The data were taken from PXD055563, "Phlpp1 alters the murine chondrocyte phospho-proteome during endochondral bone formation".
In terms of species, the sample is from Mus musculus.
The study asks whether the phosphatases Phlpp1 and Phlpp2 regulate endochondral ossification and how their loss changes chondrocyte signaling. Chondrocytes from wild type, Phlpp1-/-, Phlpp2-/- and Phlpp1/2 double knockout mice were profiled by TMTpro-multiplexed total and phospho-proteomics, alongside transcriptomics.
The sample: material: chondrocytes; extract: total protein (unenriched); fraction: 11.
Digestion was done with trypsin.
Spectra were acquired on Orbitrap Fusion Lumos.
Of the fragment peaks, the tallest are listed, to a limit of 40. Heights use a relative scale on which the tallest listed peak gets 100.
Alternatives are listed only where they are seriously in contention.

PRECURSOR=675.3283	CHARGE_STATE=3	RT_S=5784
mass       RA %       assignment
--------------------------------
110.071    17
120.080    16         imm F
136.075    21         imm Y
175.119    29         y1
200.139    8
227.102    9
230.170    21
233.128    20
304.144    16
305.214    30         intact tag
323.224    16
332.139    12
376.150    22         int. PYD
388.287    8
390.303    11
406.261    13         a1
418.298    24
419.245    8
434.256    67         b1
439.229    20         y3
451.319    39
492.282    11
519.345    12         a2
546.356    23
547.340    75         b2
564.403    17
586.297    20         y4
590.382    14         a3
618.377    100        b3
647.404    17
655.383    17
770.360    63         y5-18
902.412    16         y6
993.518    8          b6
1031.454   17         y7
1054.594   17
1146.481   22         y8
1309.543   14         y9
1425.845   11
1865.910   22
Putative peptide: (tmtpro)-ELAPYDENW(ox)FYTR [more likely than not]
Measured neutral mass: 2022.963 Da